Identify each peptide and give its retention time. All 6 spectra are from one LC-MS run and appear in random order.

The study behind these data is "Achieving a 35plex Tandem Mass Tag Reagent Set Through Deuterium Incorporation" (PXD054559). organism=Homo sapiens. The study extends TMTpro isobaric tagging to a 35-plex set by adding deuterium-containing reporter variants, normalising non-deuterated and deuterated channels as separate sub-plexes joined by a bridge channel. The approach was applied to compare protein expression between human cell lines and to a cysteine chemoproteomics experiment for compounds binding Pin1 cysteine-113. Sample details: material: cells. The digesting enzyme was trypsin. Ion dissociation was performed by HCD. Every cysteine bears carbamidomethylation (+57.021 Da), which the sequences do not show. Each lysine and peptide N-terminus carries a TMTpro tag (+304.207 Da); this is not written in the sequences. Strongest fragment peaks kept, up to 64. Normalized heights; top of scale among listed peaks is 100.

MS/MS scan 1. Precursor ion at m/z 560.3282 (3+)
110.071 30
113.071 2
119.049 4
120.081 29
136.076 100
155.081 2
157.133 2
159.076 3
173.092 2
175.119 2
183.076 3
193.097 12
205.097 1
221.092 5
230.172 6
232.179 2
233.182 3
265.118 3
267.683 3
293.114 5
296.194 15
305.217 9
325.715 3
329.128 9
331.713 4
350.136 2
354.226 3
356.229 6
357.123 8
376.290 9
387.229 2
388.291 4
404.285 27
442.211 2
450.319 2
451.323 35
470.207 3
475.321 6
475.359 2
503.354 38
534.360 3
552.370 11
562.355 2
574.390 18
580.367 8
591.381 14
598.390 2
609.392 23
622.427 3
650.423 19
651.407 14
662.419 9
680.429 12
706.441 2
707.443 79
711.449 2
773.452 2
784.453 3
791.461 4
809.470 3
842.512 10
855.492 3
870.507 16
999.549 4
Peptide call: VVFGYEAGTK (almost certain)
Marked peaks:
110.071 30 ?
113.071 2 ?
119.049 4 ?
120.081 29 imm. F
136.076 100 imm. Y
155.081 2 ?
157.133 2 ?
159.076 3 internal GT
173.092 2 ?
175.119 2 ?
183.076 3 ?
193.097 12 internal GY-CO
205.097 1 internal FG
221.092 5 internal GY
230.172 6 ?
232.179 2 ?
233.182 3 ?
265.118 3 internal YE-CO
267.683 3 y2-H2O^2
293.114 5 internal YE
296.194 15 y3-H2O^2
305.217 9 whole tag
325.715 3 ?
329.128 9 ?
331.713 4 y4-H2O^2
350.136 2 internal GYE
354.226 3 ?
356.229 6 ?
357.123 8 ?
376.290 9 a1
387.229 2 ?
388.291 4 ?
404.285 27 b1
442.211 2 ?
450.319 2 ?
451.323 35 y1
470.207 3 ?
475.321 6 ?
475.359 2 a2
503.354 38 b2
534.360 3 y2-H2O
552.370 11 y2
562.355 2 ?
574.390 18 ?
580.367 8 ?
591.381 14 y3-H2O
598.390 2 ?
609.392 23 y3
622.427 3 a3
650.423 19 b3
651.407 14 ?
662.419 9 y4-H2O
680.429 12 y4
706.441 2 ?
707.443 79 b4
711.449 2 ?
773.452 2 ?
784.453 3 ?
791.461 4 y5-H2O
809.470 3 y5
842.512 10 a5
855.492 3 ?
870.507 16 b5
999.549 4 b6
Elution time: 52.3 minutes

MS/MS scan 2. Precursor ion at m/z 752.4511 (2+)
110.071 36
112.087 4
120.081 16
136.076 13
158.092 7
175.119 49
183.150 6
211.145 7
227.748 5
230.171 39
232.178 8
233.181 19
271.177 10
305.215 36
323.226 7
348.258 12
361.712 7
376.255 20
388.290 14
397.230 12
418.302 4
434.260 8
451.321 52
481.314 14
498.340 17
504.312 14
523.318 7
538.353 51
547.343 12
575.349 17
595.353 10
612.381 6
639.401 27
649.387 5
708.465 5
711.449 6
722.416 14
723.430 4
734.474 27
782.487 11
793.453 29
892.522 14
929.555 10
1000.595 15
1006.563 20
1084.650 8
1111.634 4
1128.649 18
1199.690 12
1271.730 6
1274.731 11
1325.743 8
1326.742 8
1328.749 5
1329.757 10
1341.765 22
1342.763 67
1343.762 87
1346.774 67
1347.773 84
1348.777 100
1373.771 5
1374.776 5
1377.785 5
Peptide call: AQAFAVNPLLR (almost certain)
Marked peaks:
110.071 36 ?
112.087 4 imm. R-NH3
120.081 16 imm. F
136.076 13 ?
158.092 7 y1-NH3
175.119 49 y1
183.150 6 ?
211.145 7 ?
227.748 5 ?
230.171 39 ?
232.178 8 ?
233.181 19 ?
271.177 10 y2-NH3
305.215 36 whole tag
323.226 7 ?
348.258 12 a1
361.712 7 ?
376.255 20 b1
388.290 14 ?
397.230 12 ?
418.302 4 ?
434.260 8 ?
451.321 52 ?
481.314 14 y4-NH3
498.340 17 y4
504.312 14 b2
523.318 7 ?
538.353 51 ?
547.343 12 ?
575.349 17 b3
595.353 10 y5-NH3
612.381 6 y5
639.401 27 ?
649.387 5 ?
708.465 5 ?
711.449 6 y6
722.416 14 b4
723.430 4 ?
734.474 27 ?
782.487 11 y7
793.453 29 b5
892.522 14 b6
929.555 10 y8
1000.595 15 y9
1006.563 20 b7
1084.650 8 ?
1111.634 4 y10-NH3
1128.649 18 y10
1199.690 12 ?
1271.730 6 ?
1274.731 11 ?
1325.743 8 ?
1326.742 8 ?
1328.749 5 ?
1329.757 10 ?
1341.765 22 ?
1342.763 67 ?
1343.762 87 ?
1346.774 67 ?
1347.773 84 ?
1348.777 100 ?
1373.771 5 ?
1374.776 5 ?
1377.785 5 ?
Elution time: 64.9 minutes

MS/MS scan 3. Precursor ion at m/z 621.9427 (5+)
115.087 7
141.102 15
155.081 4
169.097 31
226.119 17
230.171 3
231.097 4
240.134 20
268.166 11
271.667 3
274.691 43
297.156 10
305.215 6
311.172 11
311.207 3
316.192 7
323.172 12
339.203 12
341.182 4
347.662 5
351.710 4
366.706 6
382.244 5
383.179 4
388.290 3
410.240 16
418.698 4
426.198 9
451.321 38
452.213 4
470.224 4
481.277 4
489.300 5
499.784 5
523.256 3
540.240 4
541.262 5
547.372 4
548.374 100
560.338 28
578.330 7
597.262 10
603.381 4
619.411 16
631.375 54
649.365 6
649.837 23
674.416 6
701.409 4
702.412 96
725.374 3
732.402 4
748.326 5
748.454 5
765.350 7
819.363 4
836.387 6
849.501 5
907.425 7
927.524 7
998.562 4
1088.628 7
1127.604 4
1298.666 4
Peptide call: PSAAAPQAENGPAAAPAVAAPAATEAPK (almost certain)
Marked peaks:
115.087 7 ?
141.102 15 internal AP-CO
155.081 4 internal GP
169.097 31 internal AP
226.119 17 internal PQ
230.171 3 ?
231.097 4 internal TE
240.134 20 internal AAP
268.166 11 internal PAV
271.667 3 ?
274.691 43 y2^2
297.156 10 internal APQ
305.215 6 whole tag
311.172 11 internal AAAP
311.207 3 ?
316.192 7 ?
323.172 12 ?
339.203 12 internal APAV
341.182 4 internal PAAT
347.662 5 ?
351.710 4 ?
366.706 6 ?
382.244 5 ?
383.179 4 ?
388.290 3 ?
410.240 16 internal PAVAA
418.698 4 ?
426.198 9 internal PQAE
451.321 38 y1
452.213 4 ?
470.224 4 internal PAATE
481.277 4 ?
489.300 5 b2
499.784 5 ?
523.256 3 ?
540.240 4 internal PQAEN
541.262 5 internal PAATEA
547.372 4 ?
548.374 100 y2
560.338 28 b3
578.330 7 ?
597.262 10 internal PQAENG
603.381 4 a4
619.411 16 y3
631.375 54 b4
649.365 6 ?
649.837 23 ?
674.416 6 a5
701.409 4 ?
702.412 96 b5
725.374 3 ?
732.402 4 ?
748.326 5 ?
748.454 5 y4
765.350 7 ?
819.363 4 ?
836.387 6 ?
849.501 5 y5
907.425 7 ?
927.524 7 b7
998.562 4 b8
1088.628 7 y8
1127.604 4 b9
1298.666 4 b11
Elution time: 45.1 minutes

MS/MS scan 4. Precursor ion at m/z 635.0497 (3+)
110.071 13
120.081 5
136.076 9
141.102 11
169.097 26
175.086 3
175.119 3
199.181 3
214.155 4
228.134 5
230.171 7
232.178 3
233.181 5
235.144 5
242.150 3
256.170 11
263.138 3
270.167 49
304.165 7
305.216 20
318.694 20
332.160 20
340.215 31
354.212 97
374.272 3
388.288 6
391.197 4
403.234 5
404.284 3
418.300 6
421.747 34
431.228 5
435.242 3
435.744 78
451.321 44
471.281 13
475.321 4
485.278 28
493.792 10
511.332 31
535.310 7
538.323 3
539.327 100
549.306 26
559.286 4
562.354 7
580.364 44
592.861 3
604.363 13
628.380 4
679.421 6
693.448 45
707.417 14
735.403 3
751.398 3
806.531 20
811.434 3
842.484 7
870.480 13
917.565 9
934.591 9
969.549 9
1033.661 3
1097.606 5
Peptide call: PHPAYVQLLEK (almost certain)
Marked peaks:
110.071 13 imm. H
120.081 5 ?
136.076 9 imm. Y
141.102 11 internal PA-CO
169.097 26 internal PA
175.086 3 ?
175.119 3 ?
199.181 3 ?
214.155 4 internal QL-CO
228.134 5 internal VQ
230.171 7 ?
232.178 3 ?
233.181 5 ?
235.144 5 internal YV-CO
242.150 3 internal QL
256.170 11 ?
263.138 3 internal YV
270.167 49 b2^2
304.165 7 ?
305.216 20 whole tag
318.694 20 b3^2
332.160 20 internal PAY
340.215 31 ?
354.212 97 b4^2
374.272 3 a1
388.288 6 ?
391.197 4 internal YVQ
403.234 5 ?
404.284 3 ?
418.300 6 ?
421.747 34 ?
431.228 5 internal PAYV
435.242 3 ?
435.744 78 b5^2
451.321 44 y1
471.281 13 ?
475.321 4 ?
485.278 28 b6^2
493.792 10 ?
511.332 31 a2
535.310 7 ?
538.323 3 ?
539.327 100 b2
549.306 26 b7^2
559.286 4 internal PAYVQ
562.354 7 y2-H2O
580.364 44 y2
592.861 3 ?
604.363 13 ?
628.380 4 ?
679.421 6 a4
693.448 45 y3
707.417 14 b4
735.403 3 ?
751.398 3 ?
806.531 20 y4
811.434 3 ?
842.484 7 a5
870.480 13 b5
917.565 9 y5-NH3
934.591 9 y5
969.549 9 b6
1033.661 3 y6
1097.606 5 b7
Elution time: 53.6 minutes

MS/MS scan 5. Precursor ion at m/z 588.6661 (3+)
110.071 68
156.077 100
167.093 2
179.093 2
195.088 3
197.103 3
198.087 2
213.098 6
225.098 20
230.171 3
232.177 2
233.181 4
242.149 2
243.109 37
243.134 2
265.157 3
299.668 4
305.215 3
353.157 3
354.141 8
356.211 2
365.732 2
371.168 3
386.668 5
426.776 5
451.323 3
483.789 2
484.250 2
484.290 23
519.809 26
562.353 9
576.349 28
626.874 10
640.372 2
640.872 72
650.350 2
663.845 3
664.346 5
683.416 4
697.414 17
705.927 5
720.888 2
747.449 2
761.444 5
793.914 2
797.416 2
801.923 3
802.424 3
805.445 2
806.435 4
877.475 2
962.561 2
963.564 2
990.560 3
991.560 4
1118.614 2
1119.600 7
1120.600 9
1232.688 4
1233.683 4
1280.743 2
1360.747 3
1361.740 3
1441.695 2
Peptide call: KDDALELQSH (almost certain)
Marked peaks:
110.071 68 imm. H
156.077 100 y1
167.093 2 ?
179.093 2 ?
195.088 3 ?
197.103 3 ?
198.087 2 ?
213.098 6 ?
225.098 20 y2-H2O
230.171 3 ?
232.177 2 ?
233.181 4 ?
242.149 2 internal LQ
243.109 37 y2
243.134 2 internal LE
265.157 3 ?
299.668 4 ?
305.215 3 whole tag
353.157 3 y3-H2O
354.141 8 y3-NH3
356.211 2 ?
365.732 2 ?
371.168 3 y3
386.668 5 ?
426.776 5 b2^2
451.323 3 ?
483.789 2 ?
484.250 2 y4
484.290 23 b3^2
519.809 26 b4^2
562.353 9 ?
576.349 28 b5^2
626.874 10 ?
640.372 2 ?
640.872 72 b6^2
650.350 2 ?
663.845 3 ?
664.346 5 ?
683.416 4 ?
697.414 17 b7^2
705.927 5 ?
720.888 2 ?
747.449 2 ?
761.444 5 b8^2
793.914 2 ?
797.416 2 y7
801.923 3 ?
802.424 3 ?
805.445 2 ?
806.435 4 ?
877.475 2 ?
962.561 2 ?
963.564 2 ?
990.560 3 ?
991.560 4 ?
1118.614 2 ?
1119.600 7 ?
1120.600 9 ?
1232.688 4 ?
1233.683 4 ?
1280.743 2 b6
1360.747 3 ?
1361.740 3 ?
1441.695 2 ?
Elution time: 27.5 minutes

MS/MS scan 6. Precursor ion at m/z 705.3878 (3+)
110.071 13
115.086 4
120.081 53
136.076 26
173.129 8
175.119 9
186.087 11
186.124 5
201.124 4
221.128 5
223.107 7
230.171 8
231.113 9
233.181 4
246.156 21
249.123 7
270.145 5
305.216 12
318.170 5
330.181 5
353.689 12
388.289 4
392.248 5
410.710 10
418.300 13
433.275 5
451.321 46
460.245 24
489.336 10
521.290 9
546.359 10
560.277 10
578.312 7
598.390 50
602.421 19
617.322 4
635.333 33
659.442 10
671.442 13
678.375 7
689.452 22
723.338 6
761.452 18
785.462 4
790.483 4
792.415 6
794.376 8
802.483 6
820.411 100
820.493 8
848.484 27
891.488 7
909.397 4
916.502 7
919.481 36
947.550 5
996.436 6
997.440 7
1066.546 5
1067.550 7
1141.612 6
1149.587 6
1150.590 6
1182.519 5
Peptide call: SEGGANVFTVSYFK (almost certain)
Marked peaks:
110.071 13 ?
115.086 4 ?
120.081 53 imm. F
136.076 26 imm. Y
173.129 8 internal TV-CO
175.119 9 ?
186.087 11 internal AN
186.124 5 ?
201.124 4 internal TV
221.128 5 internal FT-CO
223.107 7 ?
230.171 8 ?
231.113 9 internal FT-H2O
233.181 4 ?
246.156 21 ?
249.123 7 internal FT
270.145 5 ?
305.216 12 whole tag
318.170 5 ?
330.181 5 ?
353.689 12 ?
388.289 4 ?
392.248 5 b1
410.710 10 ?
418.300 13 ?
433.275 5 ?
451.321 46 y1
460.245 24 ?
489.336 10 ?
521.290 9 b2
546.359 10 ?
560.277 10 ?
578.312 7 b3
598.390 50 y2
602.421 19 ?
617.322 4 b4-H2O
635.333 33 b4
659.442 10 ?
671.442 13 ?
678.375 7 ?
689.452 22 ?
723.338 6 ?
761.452 18 y3
785.462 4 ?
790.483 4 ?
792.415 6 a6
794.376 8 ?
802.483 6 ?
820.411 100 b6
820.493 8 ?
848.484 27 y4
891.488 7 a7
909.397 4 ?
916.502 7 ?
919.481 36 b7
947.550 5 y5
996.436 6 ?
997.440 7 ?
1066.546 5 b8
1067.550 7 ?
1141.612 6 ?
1149.587 6 b9-H2O
1150.590 6 b9-H2O M+1
1182.519 5 ?
Elution time: 73.7 minutes